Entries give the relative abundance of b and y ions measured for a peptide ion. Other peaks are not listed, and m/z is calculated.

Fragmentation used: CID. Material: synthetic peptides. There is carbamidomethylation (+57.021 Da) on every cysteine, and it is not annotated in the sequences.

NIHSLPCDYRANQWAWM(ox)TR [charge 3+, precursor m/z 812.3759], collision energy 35
MZ 228.134 I 0.27 label b2
MZ 276.167 I 1.66 label y2
MZ 283.158 I 0.22 label b5^2
MZ 305.144 I 0.47 label y4^2
MZ 365.193 I 6.99 label b3
MZ 411.700 I 1.21 label b7^2
MZ 423.202 I 2.18 label y3
MZ 433.703 I 0.70 label y6^2
MZ 452.225 I 6.88 label b4
MZ 469.213 I 1.72 label b8^2
MZ 565.309 I 10.16 label b5
MZ 590.272 I 2.88 label y9^2
MZ 609.281 I 3.93 label y4
MZ 628.796 I 3.13 label b10^2
MZ 662.362 I 5.69 label b6
MZ 664.314 I 3.00 label b11^2
MZ 668.322 I 6.68 label y10^2
MZ 680.318 I 6.11 label y5
MZ 721.336 I 5.28 label b12^2
MZ 749.854 I 89.31 label y11^2
MZ 807.368 I 0.64 label y12^2
MZ 822.393 I 2.59 label b7
MZ 866.398 I 2.40 label y6
MZ 878.405 I 4.52 label b14^2
MZ 887.383 I 5.94 label y13^2
MZ 913.923 I 6.09 label b15^2
MZ 935.909 I 100.00 label y14^2
MZ 937.420 I 43.99 label b8
MZ 994.456 I 4.27 label y7
MZ 1006.963 I 2.90 label b16^2
MZ 1108.499 I 2.53 label y8
MZ 1131.004 I 3.67 label b18^2
MZ 1161.039 I 2.43 label y18^2
MZ 1179.536 I 2.46 label y9
MZ 1256.584 I 0.73 label b10
MZ 1327.621 I 0.96 label b11
MZ 1335.637 I 1.31 label y10
MZ 1441.664 I 0.25 label b12
MZ 1498.701 I 0.23 label y11

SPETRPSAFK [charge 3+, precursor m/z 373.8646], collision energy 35
MZ 147.113 I 3.35 label y1
MZ 147.594 I 3.35 label y2^2
MZ 183.113 I 1.15 label y3^2
MZ 185.092 I 17.07 label b2
MZ 226.629 I 1.67 label y4^2
MZ 275.155 I 4.89 label y5^2
MZ 286.145 I 10.61 label b5^2
MZ 294.181 I 1.81 label y2
MZ 314.135 I 5.07 label b3
MZ 365.218 I 2.72 label y3
MZ 378.188 I 0.10 label b7^2
MZ 403.730 I 39.45 label y7^2
MZ 413.706 I 1.26 label b8^2
MZ 415.182 I 0.78 label b4
MZ 452.250 I 3.43 label y4
MZ 468.251 I 100.00 label y8^2
MZ 487.241 I 12.06 label b9^2
MZ 516.777 I 35.06 label y9^2
MZ 549.303 I 7.20 label y5
MZ 571.283 I 1.81 label b5
MZ 668.336 I 0.09 label b6
MZ 705.404 I 0.04 label y6
MZ 755.368 I 0.10 label b7
MZ 806.452 I 0.20 label y7
MZ 826.405 I 0.87 label b8
MZ 935.495 I 0.05 label y8

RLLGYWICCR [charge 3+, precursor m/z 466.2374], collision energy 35
MZ 135.600 I 0.08 label b2^2
MZ 168.078 I 0.12 label y2^2
MZ 175.119 I 2.32 label y1
MZ 192.142 I 0.69 label b3^2
MZ 220.653 I 0.30 label b4^2
MZ 248.094 I 10.31 label y3^2
MZ 270.192 I 0.68 label b2
MZ 302.184 I 1.67 label b5^2
MZ 304.636 I 32.25 label y4^2
MZ 335.150 I 9.94 label y2
MZ 383.277 I 2.22 label b3
MZ 395.224 I 49.46 label b6^2
MZ 397.675 I 25.54 label y5^2
MZ 440.298 I 4.25 label b4
MZ 451.766 I 71.78 label b7^2
MZ 479.207 I 1.10 label y6^2
MZ 495.180 I 100.00 label y3
MZ 507.718 I 0.65 label y7^2
MZ 531.781 I 11.83 label b8^2
MZ 564.260 I 1.06 label y8^2
MZ 603.361 I 27.10 label b5
MZ 608.264 I 37.57 label y4
MZ 611.797 I 2.99 label b9^2
MZ 620.802 I 0.81 label y9^2
MZ 789.441 I 42.99 label b6
MZ 794.344 I 3.50 label y5
MZ 902.525 I 5.13 label b7
MZ 1062.555 I 0.04 label b8

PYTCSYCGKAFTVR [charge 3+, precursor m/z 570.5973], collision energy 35
MZ 175.119 I 0.82 label y1
MZ 261.123 I 6.60 label b2
MZ 274.187 I 0.27 label y2
MZ 297.174 I 0.13 label y5^2
MZ 361.221 I 0.50 label y6^2
MZ 362.171 I 2.10 label b3
MZ 375.235 I 1.58 label y3
MZ 389.732 I 1.39 label y7^2
MZ 469.747 I 2.16 label y8^2
MZ 522.202 I 5.39 label b4
MZ 522.303 I 5.39 label y4
MZ 551.279 I 2.54 label y9^2
MZ 559.226 I 3.57 label b9^2
MZ 593.341 I 7.87 label y5
MZ 594.744 I 6.81 label b10^2
MZ 594.795 I 6.81 label y10^2
MZ 609.234 I 0.65 label b5
MZ 668.278 I 0.22 label b11^2
MZ 674.810 I 14.66 label y11^2
MZ 718.802 I 0.51 label b12^2
MZ 721.436 I 0.88 label y6
MZ 725.334 I 100.00 label y12^2
MZ 768.336 I 0.89 label b13^2
MZ 772.297 I 0.99 label b6
MZ 778.457 I 2.31 label y7
MZ 806.866 I 32.62 label y13^2
MZ 932.328 I 0.48 label b7
MZ 938.488 I 1.16 label y8
MZ 989.349 I 0.33 label b8
MZ 1101.551 I 0.46 label y9
MZ 1117.444 I 0.17 label b9
MZ 1188.481 I 0.71 label b10
MZ 1188.583 I 0.71 label y10
MZ 1348.614 I 0.02 label y11
MZ 1436.597 I 0.05 label b12